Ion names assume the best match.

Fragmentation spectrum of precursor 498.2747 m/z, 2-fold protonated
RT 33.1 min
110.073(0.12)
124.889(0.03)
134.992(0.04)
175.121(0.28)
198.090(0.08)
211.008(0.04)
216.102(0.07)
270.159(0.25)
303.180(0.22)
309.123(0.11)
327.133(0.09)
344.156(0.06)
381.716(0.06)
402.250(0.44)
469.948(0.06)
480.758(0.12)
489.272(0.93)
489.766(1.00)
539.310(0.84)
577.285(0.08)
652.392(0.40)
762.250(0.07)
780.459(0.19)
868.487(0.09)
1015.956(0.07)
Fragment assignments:
| m/z | ion |
|---|---|
| 175.121 | y1 +R |
| 303.180 | y2 +Q |
| 402.250 | y3 +V |
| 539.310 | y4 +H |
| 270.159 | y4 2+ |
| 652.392 | y5 +I |
| 780.459 | y6 +Q |
| 216.102 | b2 +QS |
| 344.156 | b3 +Q |
| 198.090 | b2-H2O |
| 327.133 | b3-NH3 |
| 489.272 | p-H2O 2+ |
| 489.766 | p-NH3 2+ |
| 110.073 | immonium H |
Peptide matches: {"QSQIHVQR": "99%"}
PTMs: none | Chemical formula: C41H70N16O13 | Bond coverage: 6 of 7 | Protein match: Fc receptor-like protein 2 (FCRL2, Q96LA5) | Protein positions: 192-199 | Precursor neutral mass: 994.535 Da

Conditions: Sample species: Homo sapiens. How were the ions fragmented? By HCD.